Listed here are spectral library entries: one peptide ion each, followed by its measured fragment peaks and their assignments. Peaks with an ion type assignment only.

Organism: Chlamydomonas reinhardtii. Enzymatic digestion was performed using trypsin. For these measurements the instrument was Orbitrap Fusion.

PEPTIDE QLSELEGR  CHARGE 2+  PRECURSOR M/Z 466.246
BEGIN PEAKS
(158.092, 5) = y1-NH3
(175.119, 9) = y1
(189.087, 7) = int(SE-CO)
(199.071, 10) = int(SE-H2O)
(201.123, 7) = int(LS)
(214.155, 36) = a2
(217.082, 21) = int(SE)
(224.139, 11) = b2-H2O
(225.123, 7) = b2-NH3
(232.140, 29) = y2
(242.149, 10) = b2
(312.155, 9) = b3-NH3
(330.166, 7) = int(LSE)
(361.183, 33) = y3
(440.212, 6) = b4-H2O
(457.240, 89) = p-H2O^2
(474.267, 56) = y4
(585.300, 7) = y5-H2O
(603.310, 19) = y5
(690.341, 100) = y6
(803.427, 14) = y7
END PEAKS
Estimated probability: 0.99

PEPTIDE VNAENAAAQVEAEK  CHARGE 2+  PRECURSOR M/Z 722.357
BEGIN PEAKS
(214.118, 100) = b2
(476.235, 75) = y4
(575.302, 49) = y5
(703.359, 47) = y6
(774.400, 77) = y7
(845.437, 91) = y8
(916.472, 85) = y9
(1030.514, 74) = y10
(1159.552, 56) = y11
(1230.590, 50) = y12
END PEAKS
Estimated probability: 0.99

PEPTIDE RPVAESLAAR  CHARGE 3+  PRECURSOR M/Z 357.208
BEGIN PEAKS
(102.055, 7) = immonium E
(158.092, 19) = y1-NH3
(175.119, 57) = y1
(229.129, 10) = y2-NH3
(246.156, 30) = y2
(254.161, 19) = b2
(317.193, 100) = y3
(325.234, 12) = a3
(353.229, 38) = b3
(396.271, 17) = a4
(424.266, 53) = b4
(430.277, 36) = y4
(517.308, 49) = y5
(525.314, 17) = a5
(553.308, 41) = b5
(612.345, 14) = a6
(622.330, 34) = b6-H2O
(640.343, 36) = b6
END PEAKS
Estimated probability: 0.99

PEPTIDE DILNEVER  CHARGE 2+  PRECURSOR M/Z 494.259
BEGIN PEAKS
(175.119, 8) = y1
(201.123, 100) = a2
(228.134, 4) = int(LN)
(229.118, 23) = b2
(304.161, 3) = y2
(371.690, 2) = y6-NH3^2
(380.203, 3) = y6^2
(403.230, 5) = y3
(532.274, 6) = y4
(629.290, 3) = y5-NH3
(646.315, 30) = y5
(759.401, 43) = y6
END PEAKS
Estimated probability: 0.99

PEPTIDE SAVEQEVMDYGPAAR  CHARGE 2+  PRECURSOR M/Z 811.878
BEGIN PEAKS
(131.081, 19) = a2
(159.076, 18) = b2
(240.098, 19) = int(EQ-H2O)
(258.108, 23) = int(EQ)
(258.144, 28) = b3
(357.175, 24) = int(VEQ)
(387.187, 23) = b4
(414.246, 19) = y4
(471.266, 82) = y5
(634.331, 74) = y6
(644.288, 28) = b6
(749.360, 68) = y7
(880.399, 96) = y8
(979.467, 100) = y9
(1108.507, 58) = y10
(1219.531, 19) = y11-NH3
(1236.565, 35) = y11
(1365.604, 17) = y12
END PEAKS
Estimated probability: 0.99